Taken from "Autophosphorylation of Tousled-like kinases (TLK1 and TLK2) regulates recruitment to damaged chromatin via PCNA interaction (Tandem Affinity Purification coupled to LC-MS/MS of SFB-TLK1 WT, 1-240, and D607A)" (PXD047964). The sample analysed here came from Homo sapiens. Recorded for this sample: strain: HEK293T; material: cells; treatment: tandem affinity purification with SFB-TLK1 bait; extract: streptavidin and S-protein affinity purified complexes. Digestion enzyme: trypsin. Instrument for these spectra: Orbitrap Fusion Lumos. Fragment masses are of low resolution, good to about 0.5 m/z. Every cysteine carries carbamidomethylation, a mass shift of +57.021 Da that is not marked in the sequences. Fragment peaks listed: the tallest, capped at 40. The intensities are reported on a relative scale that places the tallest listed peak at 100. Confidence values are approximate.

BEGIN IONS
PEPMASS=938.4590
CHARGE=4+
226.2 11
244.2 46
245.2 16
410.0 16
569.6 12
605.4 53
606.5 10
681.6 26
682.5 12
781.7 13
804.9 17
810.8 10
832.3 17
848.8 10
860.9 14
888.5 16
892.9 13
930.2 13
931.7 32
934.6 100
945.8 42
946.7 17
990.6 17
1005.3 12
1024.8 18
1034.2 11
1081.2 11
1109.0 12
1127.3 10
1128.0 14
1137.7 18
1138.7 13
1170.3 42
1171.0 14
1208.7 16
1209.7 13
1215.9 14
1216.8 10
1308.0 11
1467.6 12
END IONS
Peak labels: 244.2 (y2), 681.6 (y6), 410.0 (y7++), 990.6 (y9), 1137.7 (y10), 569.6 (y10++), 1208.7 (y11), 931.7 (y18++), 930.2 (y27+++), 1034.2 (y30+++), 810.8 (b24+++), 1127.3 (b33+++), 226.2 (y2-H2O), 682.5 (y6 isotope), 1138.7 (y10 isotope), 1209.7 (y11 isotope)
ID: SPQNSHSHSTPSSSVRPN(+0.98)SPSPTALAFGDHPIVQPK selected as M+1 - speculative; else SPQNSHSHSTPSSSVRPNSPSPTALAFGDHPIVQ(+0.98)PK selected as M+1 - speculative; else SPQN(+0.98)SHSHSTPSSSVRPNSPSPTALAFGDHPIVQPK selected as M+1 - speculative; else SPQ(+0.98)NSHSHSTPSSSVRPNSPSPTALAFGDHPIVQPK selected as M+1 - speculative
Source protein: Serine/threonine-protein kinase tousled-like 1 (TLK1, Q9UKI8) | Residues: 170-205